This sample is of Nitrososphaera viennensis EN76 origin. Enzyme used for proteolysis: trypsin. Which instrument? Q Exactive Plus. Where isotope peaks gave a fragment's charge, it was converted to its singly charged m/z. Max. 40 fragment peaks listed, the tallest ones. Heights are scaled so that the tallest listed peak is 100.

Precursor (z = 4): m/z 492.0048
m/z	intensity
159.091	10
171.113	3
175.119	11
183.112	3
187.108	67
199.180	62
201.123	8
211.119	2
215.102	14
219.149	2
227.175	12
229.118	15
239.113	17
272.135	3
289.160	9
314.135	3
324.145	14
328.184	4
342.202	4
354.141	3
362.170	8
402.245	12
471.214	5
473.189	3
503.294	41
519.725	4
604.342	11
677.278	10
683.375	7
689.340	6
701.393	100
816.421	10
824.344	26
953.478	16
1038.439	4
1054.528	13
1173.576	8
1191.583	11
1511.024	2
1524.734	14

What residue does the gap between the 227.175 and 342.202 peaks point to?
The spacing of 115.027 matches aspartate (D), whose residue mass is 115.027.

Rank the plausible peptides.
* LLDVFWHTHDPTTLNR: 99%

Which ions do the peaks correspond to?
ion	m/z
imm W	159.09
y(1)	175.12
internal DV-28	187.11
a(2)	199.18
internal LD-28	201.12
internal HT-28	211.12
internal DV	215.10
b(2)	227.18
internal LD	229.12
internal HT	239.11
y(2)-17	272.14
y(2)	289.16
internal DPT	314.14
internal WH	324.15
internal LDV	328.18
b(3)	342.20
internal THD	354.14
internal DVF	362.17
y(3)	402.25
internal FWH	471.21
y(4)	503.29
y(5)	604.34
y(11)^2+	689.34
y(6)	701.39
y(7)	816.42
y(8)	953.48
y(9)	1054.53
y(10)-18	1173.58
y(10)	1191.58
y(12)	1524.73

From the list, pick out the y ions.
y1, y2, y3, y4, y5, y6, y7, y8, y9, y10, y11 and y12.

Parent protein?
Peptide methionine sulfoxide reductase MsrA (msrA, A0A060HLH1), residues 71 to 86.

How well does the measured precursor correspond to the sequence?
The error is -0.2 ppm, given a calculated m/z of 492.0049.

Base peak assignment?
Ion y(6) is the peak at m/z 701.393: the last 6 residues (PTTLNR), charge 1+.